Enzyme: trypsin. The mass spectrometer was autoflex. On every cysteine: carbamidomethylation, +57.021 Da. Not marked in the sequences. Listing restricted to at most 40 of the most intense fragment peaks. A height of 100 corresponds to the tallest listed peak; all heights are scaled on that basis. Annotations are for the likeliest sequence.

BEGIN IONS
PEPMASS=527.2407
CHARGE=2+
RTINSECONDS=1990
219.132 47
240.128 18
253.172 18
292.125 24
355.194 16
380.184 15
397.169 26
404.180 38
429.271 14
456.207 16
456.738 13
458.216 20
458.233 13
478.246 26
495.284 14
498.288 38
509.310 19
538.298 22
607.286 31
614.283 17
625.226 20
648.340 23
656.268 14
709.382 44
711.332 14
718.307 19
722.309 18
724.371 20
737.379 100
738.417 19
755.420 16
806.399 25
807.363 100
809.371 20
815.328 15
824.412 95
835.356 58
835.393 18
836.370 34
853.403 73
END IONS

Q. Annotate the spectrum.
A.
737.379 b7-98
807.363 a7
824.412 b8-98
853.403 y7
835.356 b7
219.132 y2
498.288 y5-98
836.370 y7-17
724.371 y6
625.226 b5
835.393 y7-18
755.420 y7-98
429.271 y4
458.233 b4

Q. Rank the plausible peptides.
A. AEEKS[Phospho]PISI
How sure: very high

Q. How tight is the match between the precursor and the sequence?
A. Since the calculated m/z is 527.2468, the error works out to -11.6 ppm.

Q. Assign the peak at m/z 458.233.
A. Ion b4 is the peak at m/z 458.233: the first 4 residues (AEEK), charge 1+.